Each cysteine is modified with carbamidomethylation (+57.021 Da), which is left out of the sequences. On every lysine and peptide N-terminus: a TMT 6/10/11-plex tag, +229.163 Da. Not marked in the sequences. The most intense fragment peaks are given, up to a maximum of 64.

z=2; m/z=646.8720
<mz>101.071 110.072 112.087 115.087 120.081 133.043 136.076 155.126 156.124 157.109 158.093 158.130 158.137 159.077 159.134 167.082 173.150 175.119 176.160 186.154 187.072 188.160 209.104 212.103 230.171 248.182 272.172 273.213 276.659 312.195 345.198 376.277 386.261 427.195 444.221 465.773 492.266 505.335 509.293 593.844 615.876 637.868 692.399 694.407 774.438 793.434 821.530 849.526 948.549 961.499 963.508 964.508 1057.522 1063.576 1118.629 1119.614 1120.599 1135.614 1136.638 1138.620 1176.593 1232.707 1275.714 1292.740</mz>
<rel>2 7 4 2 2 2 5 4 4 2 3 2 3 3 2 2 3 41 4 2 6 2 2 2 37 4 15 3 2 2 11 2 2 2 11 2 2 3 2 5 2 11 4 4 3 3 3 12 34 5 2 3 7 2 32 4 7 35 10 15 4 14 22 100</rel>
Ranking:
1. DFKPGDR, probability 0.65
Measured neutral mass: 1291.729 Da
Ion assignments: 112.09 is imm(R-NH3), 120.08 is imm(F), 157.11 is y1-H2O, 158.09 is y1-NH3, 175.12 is y1, 230.17 is whole tag, 345.20 is b1, 427.20 is y4-NH3, 444.22 is y4, 465.77 is y6-H2O²⁺, 492.27 is b2, 637.87 is parent-H2O²⁺, 821.53 is a3, 849.53 is b3, 948.55 is y6, 1118.63 is b6, 1292.74 is parent

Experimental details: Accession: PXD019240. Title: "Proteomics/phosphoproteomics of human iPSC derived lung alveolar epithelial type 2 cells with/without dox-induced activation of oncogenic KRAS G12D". In terms of species, the sample is from Homo sapiens. Conditions of this sample: strain: iPSC line with NKX2-1 GFP and SFTPC tdTomato reporters; material: iPSC-derived alveolar epithelial type 2 cells; genotype: doxycycline-inducible KRAS G12D in AAVS1; extract: whole proteome; tmt mix: doxycycline vs vehicle. Cleaved with trypsin. Instrument = Q Exactive HF-X. Multiply charged fragments may be listed at their singly charged m/z, since the data were charge-deconvoluted.